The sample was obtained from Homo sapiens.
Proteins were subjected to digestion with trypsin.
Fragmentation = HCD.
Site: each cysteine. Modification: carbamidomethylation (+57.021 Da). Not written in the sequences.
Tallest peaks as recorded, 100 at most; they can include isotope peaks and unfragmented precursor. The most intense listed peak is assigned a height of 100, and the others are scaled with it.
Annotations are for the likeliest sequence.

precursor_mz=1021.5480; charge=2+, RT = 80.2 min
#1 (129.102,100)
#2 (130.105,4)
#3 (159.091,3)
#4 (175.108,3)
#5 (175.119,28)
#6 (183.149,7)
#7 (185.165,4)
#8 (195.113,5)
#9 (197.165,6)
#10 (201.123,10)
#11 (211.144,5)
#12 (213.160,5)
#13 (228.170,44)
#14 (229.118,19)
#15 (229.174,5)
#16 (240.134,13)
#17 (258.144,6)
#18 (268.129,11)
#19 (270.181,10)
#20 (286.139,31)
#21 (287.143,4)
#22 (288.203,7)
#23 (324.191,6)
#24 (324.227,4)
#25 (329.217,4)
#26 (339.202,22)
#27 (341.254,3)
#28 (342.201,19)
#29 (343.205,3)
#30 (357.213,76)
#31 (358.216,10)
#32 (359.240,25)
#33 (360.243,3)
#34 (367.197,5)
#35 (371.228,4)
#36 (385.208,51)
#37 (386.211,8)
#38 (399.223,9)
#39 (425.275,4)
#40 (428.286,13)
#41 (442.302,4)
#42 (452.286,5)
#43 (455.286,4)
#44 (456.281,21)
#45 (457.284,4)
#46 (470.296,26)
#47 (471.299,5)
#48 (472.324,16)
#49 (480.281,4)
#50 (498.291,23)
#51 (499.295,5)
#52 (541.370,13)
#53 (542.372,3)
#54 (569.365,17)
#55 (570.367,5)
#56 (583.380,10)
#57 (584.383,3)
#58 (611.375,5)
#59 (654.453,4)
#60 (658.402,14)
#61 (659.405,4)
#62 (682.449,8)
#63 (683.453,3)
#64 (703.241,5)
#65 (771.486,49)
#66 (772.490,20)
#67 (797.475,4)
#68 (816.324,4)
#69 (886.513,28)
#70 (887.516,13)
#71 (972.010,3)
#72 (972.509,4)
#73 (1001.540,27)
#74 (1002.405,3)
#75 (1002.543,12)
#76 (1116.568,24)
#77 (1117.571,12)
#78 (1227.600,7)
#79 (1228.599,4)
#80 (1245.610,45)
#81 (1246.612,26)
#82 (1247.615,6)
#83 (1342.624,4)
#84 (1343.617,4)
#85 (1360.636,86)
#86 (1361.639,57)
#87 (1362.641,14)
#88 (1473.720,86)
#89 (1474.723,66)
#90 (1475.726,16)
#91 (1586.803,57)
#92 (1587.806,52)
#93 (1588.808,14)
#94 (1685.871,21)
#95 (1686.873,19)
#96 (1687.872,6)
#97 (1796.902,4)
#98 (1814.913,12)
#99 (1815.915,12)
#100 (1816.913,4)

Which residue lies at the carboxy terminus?
It is arginine (R).

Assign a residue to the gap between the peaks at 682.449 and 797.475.
It works out to 115.026, which fits aspartate (D) (residue mass 115.027).

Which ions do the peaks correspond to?
175.12 is y1+; 288.20 is y2+; 359.24 is y3+; 472.32 is y4+; 658.40 is y5+; 771.49 is y6+; 886.51 is y7+; 1001.54 is y8+; 1116.57 is y9+; 1245.61 is y10+; 1360.64 is y11+; 1473.72 is y12+; 1586.80 is y13+; 1685.87 is y14+; 1814.91 is y15+; 972.01 is y16++; 228.17 is b2+; 357.21 is b3+; 456.28 is b4+; 569.37 is b5+; 682.45 is b6+; 797.48 is b7+; 1227.60 is y10-H2O+; 1342.62 is y11-H2O+; 1343.62 is y11-NH3+; 1796.90 is y15-H2O+; 211.14 is b2-NH3+; 339.20 is b3-H2O+; 329.22 is a3+; 428.29 is a4+; 541.37 is a5+; 654.45 is a6+; 185.17 is int(VL-CO); 201.12 is int(EV-CO); 213.16 is int(VL); 229.12 is int(EV); 240.13 is int(KE-H2O); 258.14 is int(KE); 324.19 is int(EVL-H2O); 342.20 is int(EVL); 455.29 is int(EVLL); 470.30 is int(KEVL); 159.09 is imm(W); 229.17 is b2+ iso1; 343.21 is int(EVL) iso1; 358.22 is b3+ iso1; 360.24 is y3+ iso1; 457.28 is b4+ iso1; 471.30 is int(KEVL) iso1; 542.37 is a5+ iso1; 570.37 is b5+ iso1; 659.41 is y5+ iso1; 683.45 is b6+ iso1; 772.49 is y6+ iso1; 887.52 is y7+ iso1; 972.51 is y16++ iso1; 1002.54 is y8+ iso1; 1117.57 is y9+ iso1; 1228.60 is y10-H2O+ iso1; 1246.61 is y10+ iso1; 1247.62 is y10+ iso2; 1361.64 is y11+ iso1; 1362.64 is y11+ iso2; 1474.72 is y12+ iso1; 1475.73 is y12+ iso2; 1587.81 is y13+ iso1; 1588.81 is y13+ iso2; 1686.87 is y14+ iso1; 1687.87 is y14+ iso2; 1815.92 is y15+ iso1; 1816.91 is y15+ iso2

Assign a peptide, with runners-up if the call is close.
VKEVLLDEDDDLWIALR
Match probability: 99%

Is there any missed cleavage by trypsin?
1 (after K2).